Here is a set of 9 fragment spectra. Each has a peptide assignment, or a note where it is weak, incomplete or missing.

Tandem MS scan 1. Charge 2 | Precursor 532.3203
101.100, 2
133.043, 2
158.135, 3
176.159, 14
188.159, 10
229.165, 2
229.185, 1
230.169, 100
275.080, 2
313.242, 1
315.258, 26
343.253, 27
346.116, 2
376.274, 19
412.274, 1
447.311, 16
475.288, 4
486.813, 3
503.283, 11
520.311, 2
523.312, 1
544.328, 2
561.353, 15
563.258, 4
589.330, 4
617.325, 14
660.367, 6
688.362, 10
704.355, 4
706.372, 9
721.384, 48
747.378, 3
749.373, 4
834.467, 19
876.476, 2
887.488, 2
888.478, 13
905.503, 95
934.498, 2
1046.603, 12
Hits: unassigned
Observed mass: 1062.626 Da

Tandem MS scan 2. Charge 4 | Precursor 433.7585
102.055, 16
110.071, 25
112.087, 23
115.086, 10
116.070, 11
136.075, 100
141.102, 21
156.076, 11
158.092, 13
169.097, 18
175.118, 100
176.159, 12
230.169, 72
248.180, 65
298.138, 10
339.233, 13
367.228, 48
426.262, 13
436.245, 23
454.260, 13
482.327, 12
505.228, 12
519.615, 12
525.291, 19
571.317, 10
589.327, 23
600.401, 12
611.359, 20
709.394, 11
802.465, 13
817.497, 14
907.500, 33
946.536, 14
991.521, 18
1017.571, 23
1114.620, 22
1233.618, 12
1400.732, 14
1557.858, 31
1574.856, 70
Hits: {"[TMT6plex]-LREIK[TMT6plex]ENTDR": "favoured"}
Observed mass: 1731.005 Da
Fragment ions: 175.118 -> y1, 230.169 -> cleaved tag, 112.087 -> imm R-NH3, 991.521 -> y6, 102.055 -> imm E, 158.092 -> y1-NH3, 505.228 -> y4, 600.401 -> a3, 482.327 -> b2-NH3

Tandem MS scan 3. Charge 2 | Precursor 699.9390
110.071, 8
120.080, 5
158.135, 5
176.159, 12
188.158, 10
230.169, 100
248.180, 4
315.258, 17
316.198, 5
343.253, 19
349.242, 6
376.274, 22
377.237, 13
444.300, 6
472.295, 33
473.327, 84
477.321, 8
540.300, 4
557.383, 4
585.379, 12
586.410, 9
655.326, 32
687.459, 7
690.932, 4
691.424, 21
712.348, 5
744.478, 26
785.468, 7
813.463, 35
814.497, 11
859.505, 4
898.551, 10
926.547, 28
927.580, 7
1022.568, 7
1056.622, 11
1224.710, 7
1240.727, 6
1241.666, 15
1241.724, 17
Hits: {"[TMT6plex]-IEINNLPK[TMT6plex]": "probable"}
Modified residues: a TMT 6/10/11-plex tag on the N-terminus and a TMT 6/10/11-plex tag on K8
Error: -1.0 ppm
Cleavages seen: 6 of 7
Observed mass: 1397.863 Da
Fragment ions: 230.169 -> cleaved tag, 473.327 -> y2, 813.463 -> b5, 472.295 -> b2, 926.547 -> b6, 376.274 -> y1, 691.424 -> precursor-NH3++, 343.253 -> b1, 315.258 -> a1, 585.379 -> b3, 814.497 -> y5, 1056.622 -> y7, 898.551 -> a6, 586.410 -> y3, 785.468 -> a5, 927.580 -> y6, 444.300 -> a2, 557.383 -> a3, 690.932 -> precursor-H2O++

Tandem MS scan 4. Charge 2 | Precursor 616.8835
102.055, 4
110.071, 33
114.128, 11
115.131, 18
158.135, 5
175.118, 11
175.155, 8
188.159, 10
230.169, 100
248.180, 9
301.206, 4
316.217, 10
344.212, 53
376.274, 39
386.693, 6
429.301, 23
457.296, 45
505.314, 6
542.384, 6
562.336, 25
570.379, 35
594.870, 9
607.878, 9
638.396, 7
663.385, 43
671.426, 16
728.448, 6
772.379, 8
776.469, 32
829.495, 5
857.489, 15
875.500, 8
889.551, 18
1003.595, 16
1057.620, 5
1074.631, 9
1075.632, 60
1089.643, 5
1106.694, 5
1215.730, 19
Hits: {"[TMT6plex]-NLITEGK[TMT6plex]": "uncertain", "[TMT6plex]-NLITGEK[TMT6plex]": "outside chance"}
The order of two neighbouring residues is in doubt.
Observed mass: 1231.752 Da
Fragment ions, assuming the first: 230.169 -> cleaved tag, 344.212 -> b1, 457.296 -> b2, 663.385 -> y4, 376.274 -> y1, 570.379 -> b3, 776.469 -> y5, 562.336 -> y3, 429.301 -> a2, 889.551 -> y6, 671.426 -> b4, 857.489 -> b6, 316.217 -> a1, 607.878 -> precursor-H2O++, 542.384 -> a3, 829.495 -> a6, 102.055 -> imm E

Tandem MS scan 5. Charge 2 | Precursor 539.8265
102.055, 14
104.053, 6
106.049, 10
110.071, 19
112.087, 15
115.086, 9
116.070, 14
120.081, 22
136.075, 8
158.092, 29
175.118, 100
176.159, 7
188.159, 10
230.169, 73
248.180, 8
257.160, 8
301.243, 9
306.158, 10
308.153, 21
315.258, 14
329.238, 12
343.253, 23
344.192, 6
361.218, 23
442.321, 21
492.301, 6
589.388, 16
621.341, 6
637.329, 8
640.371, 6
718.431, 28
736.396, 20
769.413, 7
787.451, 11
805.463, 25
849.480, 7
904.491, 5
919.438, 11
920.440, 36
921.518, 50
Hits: {"[TMT6plex]-IVFESVR": "probable"}
Modified residues: a TMT 6/10/11-plex tag on the N-terminus
Error: -0.1 ppm
Cleavages seen: 6 of 6
Observed mass: 1077.638 Da
Fragment ions: 175.118 -> y1, 230.169 -> cleaved tag, 158.092 -> y1-NH3, 718.431 -> b4, 805.463 -> b5, 361.218 -> y3, 343.253 -> b1, 120.081 -> imm F, 442.321 -> b2, 736.396 -> y6, 589.388 -> b3, 112.087 -> imm R-NH3, 315.258 -> a1, 102.055 -> imm E, 787.451 -> b5-H2O, 637.329 -> y5, 257.160 -> y2-NH3, 344.192 -> y3-NH3

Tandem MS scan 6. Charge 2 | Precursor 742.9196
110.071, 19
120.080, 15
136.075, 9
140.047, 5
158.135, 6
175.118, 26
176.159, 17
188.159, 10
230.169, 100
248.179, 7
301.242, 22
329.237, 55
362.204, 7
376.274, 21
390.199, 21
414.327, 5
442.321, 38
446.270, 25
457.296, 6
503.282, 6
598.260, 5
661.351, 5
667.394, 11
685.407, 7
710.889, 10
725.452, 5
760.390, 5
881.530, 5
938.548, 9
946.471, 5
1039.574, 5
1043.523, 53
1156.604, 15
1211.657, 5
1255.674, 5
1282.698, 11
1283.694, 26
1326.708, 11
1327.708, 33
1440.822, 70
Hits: {"[TMT6plex]-VIPWAQDATVR": "probable"}
Modified residues: a TMT 6/10/11-plex tag on the N-terminus
Error: -7.0 ppm
Cleavages seen: 7 of 10
Observed mass: 1483.825 Da
Fragment ions: 230.169 -> cleaved tag, 329.237 -> b1, 1043.523 -> y9, 442.321 -> b2, 175.118 -> y1, 446.270 -> y4, 301.242 -> a1, 1156.604 -> y10, 1211.657 -> b9, 1039.574 -> b7, 598.260 -> internal PWAQD, 760.390 -> y7, 414.327 -> a2, 725.452 -> b4, 946.471 -> y8

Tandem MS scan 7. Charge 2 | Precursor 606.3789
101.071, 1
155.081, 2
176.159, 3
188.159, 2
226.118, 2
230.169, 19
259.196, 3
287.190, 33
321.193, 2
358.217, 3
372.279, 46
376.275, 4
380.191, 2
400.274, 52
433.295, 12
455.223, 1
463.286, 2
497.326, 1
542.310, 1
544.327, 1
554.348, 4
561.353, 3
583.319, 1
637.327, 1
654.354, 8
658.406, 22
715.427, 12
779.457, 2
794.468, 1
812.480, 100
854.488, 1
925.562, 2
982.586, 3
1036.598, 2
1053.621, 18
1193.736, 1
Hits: {"[TMT6plex]-GIPGPQGK[TMT6plex]": "secure"}
Modified residues: a TMT 6/10/11-plex tag on the N-terminus and a TMT 6/10/11-plex tag on K8
Error: -0.6 ppm
Cleavages seen: 7 of 7
Observed mass: 1210.743 Da
Fragment ions: 812.480 -> y6, 400.274 -> b2, 372.279 -> a2, 287.190 -> b1, 658.406 -> y4, 230.169 -> cleaved tag, 433.295 -> y2, 715.427 -> y5, 554.348 -> b4, 376.275 -> y1, 259.196 -> a1, 561.353 -> y3, 358.217 -> y5++, 380.191 -> internal PGPQ, 155.081 -> internal PG, 321.193 -> y4-NH3++, 925.562 -> y7, 226.118 -> internal PQ, 463.286 -> y7++, 779.457 -> b6, 497.326 -> b3, 544.327 -> y3-NH3, 101.071 -> imm Q

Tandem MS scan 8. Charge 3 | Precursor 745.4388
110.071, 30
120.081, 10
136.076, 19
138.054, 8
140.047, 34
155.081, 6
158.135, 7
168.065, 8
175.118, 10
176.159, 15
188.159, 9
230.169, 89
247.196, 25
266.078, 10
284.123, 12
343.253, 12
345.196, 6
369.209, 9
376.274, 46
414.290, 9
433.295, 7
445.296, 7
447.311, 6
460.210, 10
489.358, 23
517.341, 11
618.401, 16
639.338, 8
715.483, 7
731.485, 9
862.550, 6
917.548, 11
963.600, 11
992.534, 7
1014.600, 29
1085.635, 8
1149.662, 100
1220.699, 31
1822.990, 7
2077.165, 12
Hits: no confident match
Observed mass: 2233.295 Da

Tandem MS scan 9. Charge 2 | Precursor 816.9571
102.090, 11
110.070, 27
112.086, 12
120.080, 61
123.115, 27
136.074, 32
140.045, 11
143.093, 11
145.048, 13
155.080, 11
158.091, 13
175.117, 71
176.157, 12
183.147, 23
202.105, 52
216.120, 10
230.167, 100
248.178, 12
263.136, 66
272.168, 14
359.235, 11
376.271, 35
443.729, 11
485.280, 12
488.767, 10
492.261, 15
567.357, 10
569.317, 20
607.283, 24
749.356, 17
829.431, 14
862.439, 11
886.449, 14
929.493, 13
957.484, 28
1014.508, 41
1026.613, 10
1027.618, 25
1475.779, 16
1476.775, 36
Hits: {"[TMT6plex]-FDDAALLLGLAER": "favoured"}
Observed mass: 1631.900 Da
Fragment ions: 230.167 -> cleaved tag, 175.117 -> y1, 120.080 -> imm F, 607.283 -> b3, 749.356 -> b5, 492.261 -> b2, 158.091 -> y1-NH3, 112.086 -> imm R-NH3, 862.439 -> b6, 1026.613 -> y10

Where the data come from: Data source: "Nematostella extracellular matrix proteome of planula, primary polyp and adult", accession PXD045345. Biological source: Nematostella vectensis. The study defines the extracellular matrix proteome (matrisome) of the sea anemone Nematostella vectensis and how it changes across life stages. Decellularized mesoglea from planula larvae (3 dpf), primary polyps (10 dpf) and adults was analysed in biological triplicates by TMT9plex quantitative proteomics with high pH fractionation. The peptides result from digestion with trypsin. MS used: Q Exactive.